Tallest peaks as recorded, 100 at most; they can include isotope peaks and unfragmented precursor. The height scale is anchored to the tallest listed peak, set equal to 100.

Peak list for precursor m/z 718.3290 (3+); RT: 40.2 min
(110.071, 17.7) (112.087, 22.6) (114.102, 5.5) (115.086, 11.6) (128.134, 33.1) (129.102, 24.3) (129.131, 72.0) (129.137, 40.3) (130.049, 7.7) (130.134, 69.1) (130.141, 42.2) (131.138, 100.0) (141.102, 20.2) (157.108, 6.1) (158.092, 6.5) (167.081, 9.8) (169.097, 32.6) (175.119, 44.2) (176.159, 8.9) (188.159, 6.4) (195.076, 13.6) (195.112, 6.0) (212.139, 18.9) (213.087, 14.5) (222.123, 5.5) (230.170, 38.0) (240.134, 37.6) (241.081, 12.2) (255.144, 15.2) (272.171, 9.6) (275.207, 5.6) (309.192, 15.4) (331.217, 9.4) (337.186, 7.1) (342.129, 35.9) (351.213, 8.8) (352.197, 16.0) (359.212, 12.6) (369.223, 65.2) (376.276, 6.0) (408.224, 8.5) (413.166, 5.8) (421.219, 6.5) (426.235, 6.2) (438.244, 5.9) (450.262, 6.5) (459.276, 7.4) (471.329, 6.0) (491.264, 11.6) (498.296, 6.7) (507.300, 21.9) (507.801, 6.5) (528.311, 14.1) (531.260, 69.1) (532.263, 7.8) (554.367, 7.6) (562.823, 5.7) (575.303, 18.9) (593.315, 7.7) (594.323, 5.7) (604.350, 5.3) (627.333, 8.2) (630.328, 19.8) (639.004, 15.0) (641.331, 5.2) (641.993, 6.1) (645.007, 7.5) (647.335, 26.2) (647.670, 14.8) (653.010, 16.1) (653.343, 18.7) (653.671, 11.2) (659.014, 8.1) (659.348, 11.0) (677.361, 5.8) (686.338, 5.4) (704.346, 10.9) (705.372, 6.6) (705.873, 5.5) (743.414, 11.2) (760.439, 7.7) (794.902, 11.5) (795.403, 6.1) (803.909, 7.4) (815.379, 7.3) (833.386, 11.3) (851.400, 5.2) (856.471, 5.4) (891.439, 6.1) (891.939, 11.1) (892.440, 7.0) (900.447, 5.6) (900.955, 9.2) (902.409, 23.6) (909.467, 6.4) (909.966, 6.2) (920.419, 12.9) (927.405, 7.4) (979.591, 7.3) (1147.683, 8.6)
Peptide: (+229.16)-EGDVLRRS(+79.97)EEHS(+79.97)PPR, probability 99%
Modified residues: a TMT 6/10/11-plex tag on the N-terminus, phosphorylation on S8 and phosphorylation on S12
Molecular formula: C80[13C]4H140N27[15N]O34P2
Calculated monoisotopic mass: 2151.9667 Da
Intensity explained: 52%
Backbone bonds with an ion: 9 of 14
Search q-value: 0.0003
Protein: RNA-binding protein 12B (RBM12B, Q8IXT5)
Precursor neutral mass: 2151.965 Da
Annotated peaks:
175.119: y1
272.171: y2
369.223: y3
359.212: b1
531.260: b3
630.328: b4
743.414: b5
450.262: b6^2+
528.311: b7^2+
157.108: y1-18
158.092: y1-17
255.144: y2-17
351.213: y3-18
352.197: y3-17
438.244: y4-98
575.303: y5-98
704.346: y6-98
833.386: y7-98
562.823: b8-98^2+
331.217: a1
110.071: Imm-H
112.087: Imm-R-17
230.170: intact tag
128.134: reporter ion
129.131: reporter ion
129.137: reporter ion
130.134: reporter ion
130.141: reporter ion
131.138: reporter ion
532.263: b3 isotope

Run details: The sample was taken from Homo sapiens. Conditions of this sample: strain: KKU-100; material: biliary tract cancer cells; extract: IMAC phosphopeptide enrichment. Enzymatic digestion was performed using trypsin. Acquired on Q Exactive.